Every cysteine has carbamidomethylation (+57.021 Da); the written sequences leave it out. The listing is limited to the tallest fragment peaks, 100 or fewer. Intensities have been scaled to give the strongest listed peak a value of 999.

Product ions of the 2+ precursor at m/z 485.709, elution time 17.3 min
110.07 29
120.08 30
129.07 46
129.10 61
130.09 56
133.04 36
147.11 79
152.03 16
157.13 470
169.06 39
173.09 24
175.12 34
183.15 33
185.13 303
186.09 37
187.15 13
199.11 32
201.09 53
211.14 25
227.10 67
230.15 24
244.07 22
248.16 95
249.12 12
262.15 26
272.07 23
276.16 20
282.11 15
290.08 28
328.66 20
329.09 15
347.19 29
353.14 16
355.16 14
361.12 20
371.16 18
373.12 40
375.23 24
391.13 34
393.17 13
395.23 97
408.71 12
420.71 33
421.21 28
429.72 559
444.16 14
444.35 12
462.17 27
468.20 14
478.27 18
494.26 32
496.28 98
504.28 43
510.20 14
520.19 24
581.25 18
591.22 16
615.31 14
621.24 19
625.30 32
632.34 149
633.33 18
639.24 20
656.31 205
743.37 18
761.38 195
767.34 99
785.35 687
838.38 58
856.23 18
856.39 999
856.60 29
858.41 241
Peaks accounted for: y1 (147.11), y1-18 (129.10), y1-17 (130.09), b2-17 (169.06), b2 (186.09), C(cam) immonium (133.04), y4 (494.26), y5 (625.30), F immonium (120.08), y3 (347.19), y2 (276.16), b3-17 (329.09), y6^2 (393.17)
Call: GQCMFAEK, probable
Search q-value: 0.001; Protein match: ER degradation-enhancing alpha-mannosidase-like protein 3 (Edem3, Q2HXL6); Position in protein: 713-720; Organism: Mus musculus; Observed mass: 969.403 Da; Order not shown by the fragments: G1-Q2
Probably mixed in: LPEQELSR (2+), giving y1 (175.12), b2 (211.14), y2 (262.15), y3 (375.23), y4 (504.28), y5 (632.34), y6 (761.38)

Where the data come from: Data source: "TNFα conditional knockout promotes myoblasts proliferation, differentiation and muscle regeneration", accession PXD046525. The origin of the sample is Mus musculus. Experimental condition: material: primary myoblasts; genotype: floxed control (Tnf flox); time: 2 days differentiation; extract: cytoplasmic protein fraction. Digestion of the proteins employed trypsin. The peptide ions were fragmented by HCD; the mass spectrometer was Orbitrap Exploris 480.